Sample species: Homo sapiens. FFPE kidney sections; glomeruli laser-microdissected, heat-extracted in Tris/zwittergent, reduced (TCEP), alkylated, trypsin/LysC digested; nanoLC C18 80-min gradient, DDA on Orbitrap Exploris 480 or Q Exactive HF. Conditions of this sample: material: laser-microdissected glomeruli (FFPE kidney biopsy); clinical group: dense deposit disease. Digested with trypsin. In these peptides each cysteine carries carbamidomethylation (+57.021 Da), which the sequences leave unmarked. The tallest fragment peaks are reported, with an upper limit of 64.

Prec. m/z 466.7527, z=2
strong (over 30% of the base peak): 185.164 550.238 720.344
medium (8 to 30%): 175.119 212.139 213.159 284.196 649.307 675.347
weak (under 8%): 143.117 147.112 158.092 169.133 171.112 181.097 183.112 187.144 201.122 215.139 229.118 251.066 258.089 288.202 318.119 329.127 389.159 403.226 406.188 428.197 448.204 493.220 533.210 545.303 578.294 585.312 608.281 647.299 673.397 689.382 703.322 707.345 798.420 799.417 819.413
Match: LVAVGSACR, 99%
PTMs: only the fixed ones; Calculated monoisotopic mass: 931.4909 Da; Cleavages seen: 7 of 8; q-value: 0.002; From protein: Complement component C8 gamma chain (C8G, P07360); Protein positions: 53-61; Specificity: one end was not made by the enzyme
Identified fragments: 175.119 y1, 406.188 y3, 493.220 y4, 550.238 y5, 649.307 y6, 720.344 y7, 819.413 y8, 213.159 b2, 284.196 b3, 158.092 y1-NH3, 318.119 y2-NH3, 389.159 y3-NH3, 533.210 y5-NH3, 703.322 y7-NH3, 185.164 a2, 143.117 internal VA-CO, 171.112 internal VA